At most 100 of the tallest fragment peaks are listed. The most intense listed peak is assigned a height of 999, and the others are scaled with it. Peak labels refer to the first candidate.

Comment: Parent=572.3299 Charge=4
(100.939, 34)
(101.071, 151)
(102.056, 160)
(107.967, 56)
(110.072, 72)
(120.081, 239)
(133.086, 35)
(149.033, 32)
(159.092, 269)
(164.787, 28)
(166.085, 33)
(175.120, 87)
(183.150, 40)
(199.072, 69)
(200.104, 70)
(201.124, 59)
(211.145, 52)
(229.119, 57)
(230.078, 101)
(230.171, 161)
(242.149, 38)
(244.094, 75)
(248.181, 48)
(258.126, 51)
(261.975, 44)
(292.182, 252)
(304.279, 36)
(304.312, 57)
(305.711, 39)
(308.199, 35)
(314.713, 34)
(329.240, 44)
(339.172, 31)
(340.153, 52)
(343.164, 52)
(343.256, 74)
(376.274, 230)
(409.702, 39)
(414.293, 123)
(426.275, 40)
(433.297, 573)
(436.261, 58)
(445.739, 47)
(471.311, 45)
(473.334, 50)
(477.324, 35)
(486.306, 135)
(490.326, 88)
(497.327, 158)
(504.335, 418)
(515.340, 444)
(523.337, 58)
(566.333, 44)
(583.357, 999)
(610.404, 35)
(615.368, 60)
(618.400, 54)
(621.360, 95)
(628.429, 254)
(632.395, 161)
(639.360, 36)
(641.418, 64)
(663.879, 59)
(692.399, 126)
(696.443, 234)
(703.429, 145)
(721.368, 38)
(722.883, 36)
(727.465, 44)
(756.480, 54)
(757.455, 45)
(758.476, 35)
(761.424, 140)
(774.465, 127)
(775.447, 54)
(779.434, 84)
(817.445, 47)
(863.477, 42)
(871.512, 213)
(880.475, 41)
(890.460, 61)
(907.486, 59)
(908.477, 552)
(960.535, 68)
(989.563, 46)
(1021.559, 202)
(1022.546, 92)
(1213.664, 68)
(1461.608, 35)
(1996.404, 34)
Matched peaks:
- 101.071: Imm-Q
- 159.092: Imm-W
- 230.171: intact tag
- 343.164: int. LDN
- 376.274: y1
- 414.293: b2
- 433.297: y2
- 497.327: b3-H2O
- 504.335: y3
- 515.340: b3
- 610.404: b4-H2O
- 615.368: y4-NH3
- 628.429: b4
- 632.395: y4
- 703.429: y5
- 756.480: b5
- 757.455: y6-NH3
- 774.465: y6
- 871.512: b6
- 960.535: y7
- 1213.664: b9
First choice: (tmt)-ALTLQDLDNIWAAQAGK(tmt) (99%)
Modifications: a TMT 6/10/11-plex tag on the N-terminus and a TMT 6/10/11-plex tag on K17; Matched intensity: 39%; Bonds covered: 13 of 16; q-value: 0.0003; Protein: ubiquitinyl hydrolase 1 (Usp9x, A0A0G2K2C7); Order not shown by the fragments: A1-L2, L7-N9

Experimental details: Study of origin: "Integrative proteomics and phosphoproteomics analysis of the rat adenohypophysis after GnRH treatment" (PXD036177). Sampled organism(s): Rattus norvegicus. Sample conditions: material: adenohypophysis; multiplexed conditions: negative control and GnRH (gonadorelin) treated. Digestion enzyme: trypsin. These are HCD spectra acquired on Q Exactive HF.